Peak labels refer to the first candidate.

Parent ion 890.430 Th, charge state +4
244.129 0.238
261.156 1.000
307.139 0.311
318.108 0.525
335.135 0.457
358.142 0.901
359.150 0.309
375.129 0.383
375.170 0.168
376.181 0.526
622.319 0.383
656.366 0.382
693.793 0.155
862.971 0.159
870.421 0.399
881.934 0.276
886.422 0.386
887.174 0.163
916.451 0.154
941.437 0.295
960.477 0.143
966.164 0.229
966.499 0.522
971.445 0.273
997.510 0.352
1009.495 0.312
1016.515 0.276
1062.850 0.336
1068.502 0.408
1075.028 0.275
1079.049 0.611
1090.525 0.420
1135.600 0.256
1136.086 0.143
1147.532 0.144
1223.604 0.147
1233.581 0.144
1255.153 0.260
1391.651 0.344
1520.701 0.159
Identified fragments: 261.156: y2 +NK; 376.181: y3 +D; 622.319: y5 +FV; 375.170: b3 +QVM(ox); 244.129: y2-17; 358.142: b3-17; 693.793: b12-17^2
Interpretation: QVM(ox)C(cam)ESDSVTHLYTLVVRPDNTFEVFVDNK (prob. 60%)
Measured neutral mass: 3557.691 Da

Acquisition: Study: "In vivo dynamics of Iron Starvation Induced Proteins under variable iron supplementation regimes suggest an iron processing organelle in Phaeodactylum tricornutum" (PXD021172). Organism: Phaeodactylum tricornutum. Conditions of this sample: material: cells. Enzyme used for proteolysis: trypsin. The experiment used Q Exactive Plus as its mass spectrometer.